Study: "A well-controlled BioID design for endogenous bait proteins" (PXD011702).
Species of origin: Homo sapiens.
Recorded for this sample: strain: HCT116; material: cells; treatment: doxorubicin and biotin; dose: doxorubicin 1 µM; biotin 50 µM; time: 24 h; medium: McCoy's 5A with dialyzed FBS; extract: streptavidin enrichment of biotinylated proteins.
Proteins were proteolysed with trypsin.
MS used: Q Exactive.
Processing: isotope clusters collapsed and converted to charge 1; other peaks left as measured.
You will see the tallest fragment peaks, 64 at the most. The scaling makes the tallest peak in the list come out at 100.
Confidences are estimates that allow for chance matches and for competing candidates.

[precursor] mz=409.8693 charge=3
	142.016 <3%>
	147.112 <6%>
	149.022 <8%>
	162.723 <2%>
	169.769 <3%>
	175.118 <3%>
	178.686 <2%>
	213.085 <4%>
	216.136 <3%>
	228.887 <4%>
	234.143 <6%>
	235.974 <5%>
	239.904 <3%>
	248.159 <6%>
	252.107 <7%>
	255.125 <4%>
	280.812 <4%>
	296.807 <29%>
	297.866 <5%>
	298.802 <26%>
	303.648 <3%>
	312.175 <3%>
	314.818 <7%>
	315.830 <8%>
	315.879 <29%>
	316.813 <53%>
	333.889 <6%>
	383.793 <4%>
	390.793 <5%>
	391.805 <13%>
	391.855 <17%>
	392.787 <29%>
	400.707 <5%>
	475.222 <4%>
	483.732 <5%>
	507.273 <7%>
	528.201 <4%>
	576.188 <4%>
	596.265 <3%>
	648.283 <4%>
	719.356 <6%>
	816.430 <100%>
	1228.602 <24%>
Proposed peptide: HNKEPDSSVSK 85% / something unlisted 15%
Mods: none | Molecular formula: C50H82N16O20 | Intensity explained: 8% | Bonds covered: 6 of 10 | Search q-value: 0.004 | Protein: Splicing regulatory glutamine/lysine-rich protein 1 (SREK1, Q8WXA9) | Taxon: Homo sapiens | Measured neutral mass: 1226.586 Da
Annotation:
147.112  y1
234.143  y2
252.107  b2
255.125  b4^2+
303.648  b5^2+
507.273  y5
719.356  y7